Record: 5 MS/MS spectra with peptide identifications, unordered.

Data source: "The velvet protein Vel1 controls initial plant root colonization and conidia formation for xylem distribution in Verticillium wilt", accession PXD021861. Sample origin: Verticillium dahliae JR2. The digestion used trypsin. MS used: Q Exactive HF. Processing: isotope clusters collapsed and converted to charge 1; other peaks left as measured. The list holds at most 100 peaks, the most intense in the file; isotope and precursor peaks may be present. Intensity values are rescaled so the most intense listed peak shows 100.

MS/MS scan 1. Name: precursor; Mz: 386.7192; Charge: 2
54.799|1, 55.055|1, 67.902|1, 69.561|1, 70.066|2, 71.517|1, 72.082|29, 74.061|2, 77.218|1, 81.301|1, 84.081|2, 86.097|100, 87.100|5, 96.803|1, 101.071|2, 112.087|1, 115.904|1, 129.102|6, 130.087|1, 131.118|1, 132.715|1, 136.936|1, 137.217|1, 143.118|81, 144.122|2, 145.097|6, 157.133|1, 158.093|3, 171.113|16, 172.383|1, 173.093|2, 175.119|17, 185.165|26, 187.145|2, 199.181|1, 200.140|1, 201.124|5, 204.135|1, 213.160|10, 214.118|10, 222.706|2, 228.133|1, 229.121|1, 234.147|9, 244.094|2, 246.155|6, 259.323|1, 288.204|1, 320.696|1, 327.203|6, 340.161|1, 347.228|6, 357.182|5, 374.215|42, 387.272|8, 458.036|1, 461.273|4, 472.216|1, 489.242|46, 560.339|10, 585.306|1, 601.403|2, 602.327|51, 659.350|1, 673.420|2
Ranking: {"GLLDQAR": 0.95}
Fragment ions: [(175.119, "y1"), (246.155, "y2"), (374.215, "y3"), (489.242, "y4"), (602.327, "y5"), (171.113, "b2"), (158.093, "y1-NH3"), (472.216, "y4-NH3"), (585.306, "y5-NH3"), (143.118, "a2"), (244.094, "int. DQ"), (86.097, "imm L/I"), (101.071, "imm Q"), (112.087, "imm R-NH3"), (87.100, "imm L/I isotope"), (144.122, "a2 isotope")]

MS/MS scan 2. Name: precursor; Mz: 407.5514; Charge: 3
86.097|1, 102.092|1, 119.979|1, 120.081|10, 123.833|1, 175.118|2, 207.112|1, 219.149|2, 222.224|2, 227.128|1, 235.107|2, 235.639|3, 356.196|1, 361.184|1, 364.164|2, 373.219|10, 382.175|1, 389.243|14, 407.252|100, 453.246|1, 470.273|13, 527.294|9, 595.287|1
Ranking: {"FSFVNVGPPTR": 0.99}
Fragment ions: [(175.118, "y1"), (373.219, "y3"), (470.273, "y4"), (235.639, "y4++"), (527.294, "y5"), (235.107, "b2"), (382.175, "b3"), (595.287, "b5"), (356.196, "y3-NH3"), (453.246, "y4-NH3"), (227.128, "y4-NH3++"), (364.164, "b3-H2O"), (207.112, "a2"), (361.184, "int. FVN"), (120.081, "imm F")]

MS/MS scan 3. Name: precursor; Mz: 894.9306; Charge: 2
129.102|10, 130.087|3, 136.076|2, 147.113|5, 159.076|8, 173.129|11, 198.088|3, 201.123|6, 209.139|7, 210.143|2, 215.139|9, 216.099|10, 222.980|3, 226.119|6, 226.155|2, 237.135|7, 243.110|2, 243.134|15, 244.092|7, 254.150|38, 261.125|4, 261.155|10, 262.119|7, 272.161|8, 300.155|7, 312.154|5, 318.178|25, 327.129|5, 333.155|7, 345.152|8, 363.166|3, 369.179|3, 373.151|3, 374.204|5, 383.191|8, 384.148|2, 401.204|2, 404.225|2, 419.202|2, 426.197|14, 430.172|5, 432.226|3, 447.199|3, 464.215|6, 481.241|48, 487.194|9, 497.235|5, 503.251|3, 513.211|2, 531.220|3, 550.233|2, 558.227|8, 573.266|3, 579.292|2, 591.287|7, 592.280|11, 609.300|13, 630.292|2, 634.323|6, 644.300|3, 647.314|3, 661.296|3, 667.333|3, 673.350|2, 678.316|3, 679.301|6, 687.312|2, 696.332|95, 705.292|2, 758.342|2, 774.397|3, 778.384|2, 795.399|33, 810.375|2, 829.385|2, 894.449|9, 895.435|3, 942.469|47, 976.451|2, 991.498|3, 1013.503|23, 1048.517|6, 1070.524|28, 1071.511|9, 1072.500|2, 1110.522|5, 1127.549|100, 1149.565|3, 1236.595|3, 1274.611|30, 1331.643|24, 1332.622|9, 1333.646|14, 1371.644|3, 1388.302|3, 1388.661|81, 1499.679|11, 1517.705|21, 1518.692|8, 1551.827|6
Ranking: {"ASIEGGFGGAFVSQYGNK": 0.99}
Fragment ions: [(147.113, "y1"), (261.155, "y2"), (318.178, "y3"), (481.241, "y4"), (609.300, "y5"), (696.332, "y6"), (795.399, "y7"), (942.469, "y8"), (1013.503, "y9"), (1070.524, "y10"), (1127.549, "y11"), (1274.611, "y12"), (1331.643, "y13"), (1388.661, "y14"), (1517.705, "y15"), (159.076, "b2"), (272.161, "b3"), (401.204, "b4"), (129.102, "y1-H2O"), (130.087, "y1-NH3"), (464.215, "y4-NH3"), (678.316, "y6-H2O"), (679.301, "y6-NH3"), (1110.522, "y11-NH3"), (1371.644, "y14-NH3"), (254.150, "b3-H2O"), (383.191, "b4-H2O"), (497.235, "b6-H2O"), (644.300, "b7-H2O"), (758.342, "b9-H2O"), (829.385, "b10-H2O"), (976.451, "b11-H2O"), (173.129, "int. SI-CO"), (198.088, "int. SQ-H2O"), (201.123, "int. SI"), (215.139, "int. IE-CO"), (216.099, "int. SQ"), (243.134, "int. IE"), (244.092, "int. EGG"), (262.119, "int. GGF"), (300.155, "int. IEG"), (333.155, "int. FGGA"), (136.076, "imm Y")]

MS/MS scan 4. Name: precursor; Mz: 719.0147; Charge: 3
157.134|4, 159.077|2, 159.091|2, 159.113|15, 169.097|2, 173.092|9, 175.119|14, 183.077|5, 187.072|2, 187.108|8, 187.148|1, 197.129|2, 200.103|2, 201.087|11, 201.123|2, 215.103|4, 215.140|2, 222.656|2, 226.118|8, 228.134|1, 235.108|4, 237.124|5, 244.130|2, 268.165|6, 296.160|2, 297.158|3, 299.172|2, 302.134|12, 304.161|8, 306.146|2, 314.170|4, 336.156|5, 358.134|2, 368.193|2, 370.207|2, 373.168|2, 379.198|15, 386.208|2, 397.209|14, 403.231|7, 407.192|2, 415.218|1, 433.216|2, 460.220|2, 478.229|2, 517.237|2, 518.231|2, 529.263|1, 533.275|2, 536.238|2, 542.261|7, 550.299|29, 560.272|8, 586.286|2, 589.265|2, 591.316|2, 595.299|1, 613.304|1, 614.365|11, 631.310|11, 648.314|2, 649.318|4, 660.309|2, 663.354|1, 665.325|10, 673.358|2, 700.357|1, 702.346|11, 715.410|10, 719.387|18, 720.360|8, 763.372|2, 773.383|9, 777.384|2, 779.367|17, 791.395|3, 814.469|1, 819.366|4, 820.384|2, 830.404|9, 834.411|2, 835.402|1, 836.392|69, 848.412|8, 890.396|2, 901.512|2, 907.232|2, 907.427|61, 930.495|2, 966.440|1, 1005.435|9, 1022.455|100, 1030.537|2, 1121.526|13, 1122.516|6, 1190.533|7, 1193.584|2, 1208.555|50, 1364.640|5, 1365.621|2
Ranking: {"EALTYAAAGVSVDAGNDFVER": 0.99}
Fragment ions: [(175.119, "y1"), (304.161, "y2"), (403.231, "y3"), (550.299, "y4"), (665.325, "y5"), (779.367, "y6"), (836.392, "y7"), (907.427, "y8"), (1022.455, "y9"), (1121.526, "y10"), (1208.555, "y11"), (1364.640, "y13"), (201.087, "b2"), (314.170, "b3"), (415.218, "b4"), (649.318, "b6"), (791.395, "b8"), (848.412, "b9"), (386.208, "y3-NH3"), (533.275, "y4-NH3"), (819.366, "y7-NH3"), (890.396, "y8-NH3"), (1005.435, "y9-NH3"), (1190.533, "y11-H2O"), (183.077, "b2-H2O"), (296.160, "b3-H2O"), (397.209, "b4-H2O"), (560.272, "b5-H2O"), (631.310, "b6-H2O"), (702.346, "b7-H2O"), (773.383, "b8-H2O"), (830.404, "b9-H2O"), (173.092, "a2"), (159.077, "int. DA-CO"), (159.113, "int. VS-CO"), (169.097, "int. VS-H2O"), (187.072, "int. DA"), (187.108, "int. VS"), (197.129, "int. LT-H2O"), (200.103, "int. AAG"), (215.103, "int. VD"), (215.140, "int. LT"), (226.118, "int. GVS-H2O"), (228.134, "int. AGV"), (235.108, "int. YA"), (244.130, "int. GVS"), (299.172, "int. AAGV"), (302.134, "int. SVD"), (306.146, "int. YAA"), (336.156, "int. TYA"), (358.134, "int. DAGN"), (407.192, "int. TYAA")]

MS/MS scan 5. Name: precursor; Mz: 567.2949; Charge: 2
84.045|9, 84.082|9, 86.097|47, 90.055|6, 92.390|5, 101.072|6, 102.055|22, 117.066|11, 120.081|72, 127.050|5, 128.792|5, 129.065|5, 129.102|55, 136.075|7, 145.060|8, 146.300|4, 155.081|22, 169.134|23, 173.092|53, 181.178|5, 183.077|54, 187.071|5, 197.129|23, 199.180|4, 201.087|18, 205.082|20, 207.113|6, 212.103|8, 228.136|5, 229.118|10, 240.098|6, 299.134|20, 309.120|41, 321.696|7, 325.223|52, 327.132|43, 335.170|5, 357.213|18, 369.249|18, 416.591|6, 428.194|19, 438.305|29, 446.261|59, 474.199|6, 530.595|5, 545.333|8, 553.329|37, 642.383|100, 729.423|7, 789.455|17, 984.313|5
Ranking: {"EAGSFPVKLDA": 0.99}
Fragment ions: [(90.055, "y1"), (205.082, "y2"), (446.261, "y4"), (545.333, "y5"), (642.383, "y6"), (321.696, "y6++"), (789.455, "y7"), (201.087, "b2"), (187.071, "y2-H2O"), (183.077, "b2-H2O"), (240.098, "b3-H2O"), (327.132, "b4-H2O"), (474.199, "b5-H2O"), (102.055, "a1"), (173.092, "a2"), (101.072, "int. AG-CO"), (117.066, "int. GS-CO"), (127.050, "int. GS-H2O"), (129.065, "int. AG"), (145.060, "int. GS"), (169.134, "int. PV-CO"), (197.129, "int. PV"), (229.118, "int. LD"), (325.223, "int. PVK"), (357.213, "int. KLD"), (84.045, "imm E-H2O"), (84.082, "imm K-NH3"), (86.097, "imm L/I"), (120.081, "imm F")]